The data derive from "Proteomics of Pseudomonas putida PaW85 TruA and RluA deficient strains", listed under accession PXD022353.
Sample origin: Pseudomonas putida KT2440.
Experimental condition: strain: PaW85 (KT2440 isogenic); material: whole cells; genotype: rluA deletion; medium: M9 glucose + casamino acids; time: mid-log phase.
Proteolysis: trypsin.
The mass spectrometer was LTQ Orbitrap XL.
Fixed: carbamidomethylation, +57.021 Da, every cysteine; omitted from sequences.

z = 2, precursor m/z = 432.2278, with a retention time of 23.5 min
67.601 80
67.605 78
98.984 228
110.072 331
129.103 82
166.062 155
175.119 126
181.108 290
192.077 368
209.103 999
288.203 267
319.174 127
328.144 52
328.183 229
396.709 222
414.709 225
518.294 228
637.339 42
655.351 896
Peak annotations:
175.119,y1 +R
288.203,y2 +I
518.294,y4 +TE
655.351,y5 +H
328.183,y5^2
396.709,y6^2 +H
209.103,b2 +AH
637.339,y5-18
319.174,y5-18^2
181.108,a2
110.072,imm H
Best candidate: AHHTEIR [near certain, 99%]
Formula: C36H58N14O11
Theoretical neutral mass: 862.4409 Da
Precursor mass error: +0.1 ppm
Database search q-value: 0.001
From protein: Exopolyphosphatase (ppx, Q88CG5)
Protein positions: 29-35
Species: Pseudomonas putida
Measured neutral mass: 862.441 Da
Order taken from the database: T4-E5